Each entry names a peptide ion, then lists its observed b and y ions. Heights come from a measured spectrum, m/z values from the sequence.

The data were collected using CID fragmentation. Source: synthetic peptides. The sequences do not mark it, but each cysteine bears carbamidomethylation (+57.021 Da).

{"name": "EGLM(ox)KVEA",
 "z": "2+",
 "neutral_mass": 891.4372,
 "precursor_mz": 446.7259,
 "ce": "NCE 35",
 "mz_array": [219.098,318.166,337.681,382.205,402.202,593.296,674.354,763.402,803.397],
 "intensity_array": [222,111,111,222,999,111,166,111,166],
 "annotation": ["y2","y3","b6^2","y7^2","b7^2","y5","b6","y7","b7"]}

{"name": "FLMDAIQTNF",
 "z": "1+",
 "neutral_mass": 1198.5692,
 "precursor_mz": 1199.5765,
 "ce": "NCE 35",
 "mz_array": [507.227,509.235,578.264,622.320,691.348,693.357,808.384,819.407,920.455,939.424,1034.498,1052.508],
 "intensity_array": [100,280,150,130,500,60,90,470,569,140,999,150],
 "annotation": ["b4","y4","b5","y5","b6","y6","y7","b7","b8","y8","b9","y9"]}

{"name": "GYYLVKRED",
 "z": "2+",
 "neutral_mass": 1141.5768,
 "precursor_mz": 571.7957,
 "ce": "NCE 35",
 "mz_array": [221.092,263.087,323.680,380.222,384.155,419.188,440.756,461.753,497.239,505.277,543.285,547.283,596.308,646.352,724.403,759.436,880.504,922.499],
 "intensity_array": [80,20,40,130,699,430,90,999,360,280,130,819,90,909,10,599,70,220],
 "annotation": ["b2","y2","y5^2","y6^2","b3","y3","b7^2","y7^2","b4","b8^2","y8^2","y4","b5","y5","b6","y6","b7","y7"]}

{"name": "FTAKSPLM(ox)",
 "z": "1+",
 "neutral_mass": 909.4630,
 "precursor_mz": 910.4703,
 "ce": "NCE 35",
 "mz_array": [279.137,320.160,376.190,448.255,463.222,535.287,591.317,632.340,662.354,745.424,763.402],
 "intensity_array": [30,20,250,320,480,999,190,50,160,470,130],
 "annotation": ["y2","b3","y3","b4","y4","b5","y5","b6","y6","b7","y7"]}

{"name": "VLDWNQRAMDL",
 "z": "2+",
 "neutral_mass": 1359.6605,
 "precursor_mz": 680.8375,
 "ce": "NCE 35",
 "mz_array": [213.160,247.129,328.187,378.169,449.206,492.257,514.266,517.248,557.777,574.761,605.308,615.290,628.309,631.303,733.366,756.367,847.409,912.469,983.506,1033.488,1114.546,1148.515],
 "intensity_array": [27,55,41,27,27,82,96,14,68,55,137,999,41,68,41,27,82,41,55,55,123,150],
 "annotation": ["b2","y2","b3","y3","y4","b8^2","b4","y8^2","b9^2","y9^2","y5","b10^2","b5","y10^2","y6","b6","y7","b7","b8","y8","b9","y9"]}

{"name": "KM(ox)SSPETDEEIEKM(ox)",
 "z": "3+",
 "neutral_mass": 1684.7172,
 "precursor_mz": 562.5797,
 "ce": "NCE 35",
 "mz_array": [166.053,294.148,389.176,397.684,423.191,446.689,450.202,455.197,505.721,511.211,536.275,547.254,575.732,618.769,632.274,662.285,665.317,676.297,696.795,705.801,760.843,777.345,779.318,794.360,892.372,909.387,1392.583],
 "intensity_array": [50,40,20,10,100,30,40,20,60,110,190,120,90,40,100,30,70,50,140,30,999,40,70,30,20,10,10],
 "annotation": ["y1","y2","b7^2","y6^2","y3","b8^2","b4","y7^2","y8^2","b9^2","y4","b5","b10^2","y10^2","b11^2","y11^2","y5","b6","b12^2","y12^2","b13^2","b7","y13^2","y6","b8","y7","b12"]}

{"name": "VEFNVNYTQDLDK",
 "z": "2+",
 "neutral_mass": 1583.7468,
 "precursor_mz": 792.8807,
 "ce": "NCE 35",
 "mz_array": [229.118,262.140,375.224,376.187,490.251,589.298,618.309,678.825,703.341,719.357,743.346,866.404,882.420,967.452,996.463,1095.532,1209.575,1210.537,1323.622,1356.643,1438.649],
 "intensity_array": [20,70,40,40,220,250,100,659,60,380,20,110,260,30,999,270,210,130,50,200,40],
 "annotation": ["b2","y2","y3","b3","y4","b5","y5","y11^2","b6","y6","y12^2","b7","y7","b8","y8","y9","y10","b10","b11","y11","b12"]}

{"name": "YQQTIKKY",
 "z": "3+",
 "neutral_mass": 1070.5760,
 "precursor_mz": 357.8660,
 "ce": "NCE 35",
 "mz_array": [182.081,276.181,292.129,310.176,326.705,381.711,390.734,438.271,445.758,454.764],
 "intensity_array": [30,20,120,20,20,420,320,60,999,619],
 "annotation": ["y1","y4^2","b2","y2","y5^2","b6^2","y6^2","y3","b7^2","y7^2"]}

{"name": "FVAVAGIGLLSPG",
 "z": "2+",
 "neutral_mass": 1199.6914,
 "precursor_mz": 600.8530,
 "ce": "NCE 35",
 "mz_array": [173.092,247.144,260.124,318.181,373.208,417.250,486.292,488.287,543.314,545.308,656.398,658.392,713.419,715.414,784.456,828.498,883.525,941.582,954.562,1028.614],
 "intensity_array": [120,40,380,90,110,190,110,290,999,130,50,869,210,50,440,120,50,769,30,939],
 "annotation": ["y2","b2","y3","b3","y4","b4","y5","b5","y6","b6","y7","b7","y8","b8","y9","b9","y10","b10","y11","b11"]}

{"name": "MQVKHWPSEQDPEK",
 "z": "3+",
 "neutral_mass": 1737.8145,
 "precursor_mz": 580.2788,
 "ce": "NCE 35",
 "mz_array": [260.106,276.155,359.175,373.208,405.708,465.214,558.254,562.271,616.294,624.329,626.783,683.814,690.831,740.365,745.336,796.862,804.394,810.408,832.368,929.421],
 "intensity_array": [50,10,20,370,80,230,110,50,20,20,40,999,60,240,30,70,60,150,50,170],
 "annotation": ["b2","y2","b3","y3","b6^2","y8^2","y9^2","b9^2","y5","b5","y10^2","b11^2","y11^2","y12^2","y6","b13^2","y13^2","b6","y7","y8"]}

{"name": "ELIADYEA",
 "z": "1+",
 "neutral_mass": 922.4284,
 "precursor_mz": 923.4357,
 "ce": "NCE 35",
 "mz_array": [356.218,382.161,427.255,497.188,542.282,568.225,681.309,705.345,794.393,834.388],
 "intensity_array": [20,20,10,20,120,100,130,509,10,999],
 "annotation": ["b3","y3","b4","y4","b5","y5","y6","b6","y7","b7"]}

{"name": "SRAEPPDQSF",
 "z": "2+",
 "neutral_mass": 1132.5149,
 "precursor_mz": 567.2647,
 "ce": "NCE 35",
 "mz_array": [166.086,244.140,253.118,315.178,381.177,441.209,444.220,484.725,541.273,593.257,690.309,753.353,881.411,890.389,968.443],
 "intensity_array": [30,20,130,20,30,90,999,789,70,50,829,90,260,20,70],
 "annotation": ["y1","b2","y2","b3","y3","b8^2","b4","b9^2","b5","y5","y6","b7","b8","y8","b9"]}